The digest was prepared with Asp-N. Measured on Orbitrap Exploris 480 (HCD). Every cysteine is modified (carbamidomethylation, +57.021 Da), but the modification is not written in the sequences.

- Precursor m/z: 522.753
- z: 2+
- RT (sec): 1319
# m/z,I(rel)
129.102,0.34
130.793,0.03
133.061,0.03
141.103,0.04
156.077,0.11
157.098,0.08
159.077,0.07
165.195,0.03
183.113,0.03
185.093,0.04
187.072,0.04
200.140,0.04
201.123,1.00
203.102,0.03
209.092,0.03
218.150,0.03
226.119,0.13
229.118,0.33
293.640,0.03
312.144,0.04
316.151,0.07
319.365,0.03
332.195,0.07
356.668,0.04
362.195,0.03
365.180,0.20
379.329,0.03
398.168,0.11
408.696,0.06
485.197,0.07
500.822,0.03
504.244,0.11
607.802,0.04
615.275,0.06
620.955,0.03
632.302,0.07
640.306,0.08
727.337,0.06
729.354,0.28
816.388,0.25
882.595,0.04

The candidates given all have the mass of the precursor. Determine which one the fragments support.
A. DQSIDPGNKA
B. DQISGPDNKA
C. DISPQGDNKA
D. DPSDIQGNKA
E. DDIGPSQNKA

Answer: C
Count the b and y ions that match: 2 for A, 2 for B, 10 for C, 2 for D and 2 for E.

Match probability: 0.99
Explained peaks:
- int. SP-CO, 157.10
- int. SP, 185.09
- y2-H2O, 200.14
- a2, 201.12
- y2, 218.15
- int. PQ, 226.12
- b2, 229.12
- b3, 316.15
- y3, 332.20
- y7-NH3 2+, 356.67
- y7 2+, 365.18
- int. PQGD, 398.17
- y8 2+, 408.70
- y5, 504.24
- y6-NH3, 615.28
- y6, 632.30
- int. PQGDNK, 640.31
- y7, 729.35
- y8, 816.39